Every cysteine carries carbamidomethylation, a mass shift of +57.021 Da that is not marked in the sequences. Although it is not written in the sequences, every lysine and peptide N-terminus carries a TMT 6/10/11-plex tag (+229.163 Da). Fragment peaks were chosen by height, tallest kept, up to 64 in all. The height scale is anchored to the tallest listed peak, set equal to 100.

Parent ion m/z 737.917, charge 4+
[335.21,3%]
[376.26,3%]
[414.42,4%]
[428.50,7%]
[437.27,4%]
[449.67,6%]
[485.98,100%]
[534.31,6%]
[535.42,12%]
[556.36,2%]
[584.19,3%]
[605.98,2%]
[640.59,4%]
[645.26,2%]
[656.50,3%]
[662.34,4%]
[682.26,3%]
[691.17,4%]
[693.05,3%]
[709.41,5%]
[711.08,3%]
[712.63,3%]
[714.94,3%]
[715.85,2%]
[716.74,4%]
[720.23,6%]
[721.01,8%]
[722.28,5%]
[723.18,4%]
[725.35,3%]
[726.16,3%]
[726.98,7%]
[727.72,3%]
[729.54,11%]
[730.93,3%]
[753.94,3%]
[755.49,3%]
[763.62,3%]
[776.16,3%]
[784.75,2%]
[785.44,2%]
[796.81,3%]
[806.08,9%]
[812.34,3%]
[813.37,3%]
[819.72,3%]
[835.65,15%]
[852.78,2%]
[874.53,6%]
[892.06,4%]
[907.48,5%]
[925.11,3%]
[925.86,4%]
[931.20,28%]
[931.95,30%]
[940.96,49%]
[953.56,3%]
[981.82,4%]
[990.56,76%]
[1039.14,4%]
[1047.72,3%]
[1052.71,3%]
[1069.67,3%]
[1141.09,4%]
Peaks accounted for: no ion series assigned
Sequence: none found
Precursor neutral mass: 2947.639 Da

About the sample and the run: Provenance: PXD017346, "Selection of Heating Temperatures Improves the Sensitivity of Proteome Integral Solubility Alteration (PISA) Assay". Sampled organism(s): Homo sapiens. Sample details: material: cell line lysate. Proteolysis was carried out with trypsin. Instrument and fragmentation method: Orbitrap Fusion, CID. Low-resolution MS/MS; allow 0.5 m/z on fragment masses.